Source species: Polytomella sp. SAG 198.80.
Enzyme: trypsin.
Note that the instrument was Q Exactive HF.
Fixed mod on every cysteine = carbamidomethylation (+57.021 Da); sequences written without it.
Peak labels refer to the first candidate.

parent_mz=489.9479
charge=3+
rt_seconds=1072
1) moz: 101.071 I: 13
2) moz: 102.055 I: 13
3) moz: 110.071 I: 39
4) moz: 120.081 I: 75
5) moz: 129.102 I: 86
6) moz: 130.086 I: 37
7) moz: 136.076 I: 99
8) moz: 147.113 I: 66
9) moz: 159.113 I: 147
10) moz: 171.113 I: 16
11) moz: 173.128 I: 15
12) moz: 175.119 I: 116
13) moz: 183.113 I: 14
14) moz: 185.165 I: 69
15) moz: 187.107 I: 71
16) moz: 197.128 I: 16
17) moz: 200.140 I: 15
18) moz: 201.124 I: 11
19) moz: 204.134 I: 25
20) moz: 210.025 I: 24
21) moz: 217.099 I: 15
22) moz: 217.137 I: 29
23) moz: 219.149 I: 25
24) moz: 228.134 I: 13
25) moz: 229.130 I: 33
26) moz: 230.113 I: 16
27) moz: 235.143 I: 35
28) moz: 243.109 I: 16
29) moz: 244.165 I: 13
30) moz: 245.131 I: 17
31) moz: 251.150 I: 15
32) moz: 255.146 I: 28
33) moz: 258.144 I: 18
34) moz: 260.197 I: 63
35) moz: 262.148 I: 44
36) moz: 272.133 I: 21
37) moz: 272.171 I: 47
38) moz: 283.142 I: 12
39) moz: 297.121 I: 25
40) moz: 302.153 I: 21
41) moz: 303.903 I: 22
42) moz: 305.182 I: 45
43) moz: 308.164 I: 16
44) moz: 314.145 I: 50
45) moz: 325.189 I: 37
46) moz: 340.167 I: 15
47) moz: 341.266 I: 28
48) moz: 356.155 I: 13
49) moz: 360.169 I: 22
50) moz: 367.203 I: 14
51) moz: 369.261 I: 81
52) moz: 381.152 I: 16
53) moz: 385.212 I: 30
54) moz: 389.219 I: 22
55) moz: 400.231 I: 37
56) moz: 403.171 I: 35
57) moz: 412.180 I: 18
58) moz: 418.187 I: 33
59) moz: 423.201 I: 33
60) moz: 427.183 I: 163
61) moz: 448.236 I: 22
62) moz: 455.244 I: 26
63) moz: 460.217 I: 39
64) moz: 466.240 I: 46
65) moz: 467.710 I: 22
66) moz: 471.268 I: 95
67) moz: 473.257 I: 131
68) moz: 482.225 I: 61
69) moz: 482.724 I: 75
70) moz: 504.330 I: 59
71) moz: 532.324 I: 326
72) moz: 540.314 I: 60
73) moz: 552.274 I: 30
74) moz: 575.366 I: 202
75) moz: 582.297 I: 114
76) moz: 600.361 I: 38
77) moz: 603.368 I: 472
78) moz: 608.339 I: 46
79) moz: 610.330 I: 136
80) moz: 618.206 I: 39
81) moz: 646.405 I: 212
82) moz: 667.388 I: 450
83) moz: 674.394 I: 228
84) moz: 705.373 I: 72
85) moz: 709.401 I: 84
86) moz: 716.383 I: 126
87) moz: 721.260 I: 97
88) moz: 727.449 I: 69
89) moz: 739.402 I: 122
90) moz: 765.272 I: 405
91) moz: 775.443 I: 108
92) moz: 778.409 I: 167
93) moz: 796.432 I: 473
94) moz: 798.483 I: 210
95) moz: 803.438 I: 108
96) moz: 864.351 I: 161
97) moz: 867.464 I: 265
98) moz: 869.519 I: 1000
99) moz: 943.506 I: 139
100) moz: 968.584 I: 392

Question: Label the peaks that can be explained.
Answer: 869.519 y8 | 968.584 y9 | 798.483 y7 | 159.113 a2 | 129.102 y1-H2O | 187.107 b2 | 727.449 y6 | 147.113 y1 | 260.197 y2 | 540.314 y10-NH3++ | 314.145 internal ANQ | 130.086 y1-NH3 | 258.144 b3 | 101.071 immonium Q

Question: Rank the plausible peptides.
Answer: SVANQVAAVRPDLK
Estimated probability: 0.99

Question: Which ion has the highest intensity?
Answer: The signal at m/z 869.519 corresponds to y8, namely the last 8 residues (AAVRPDLK), charge 1+.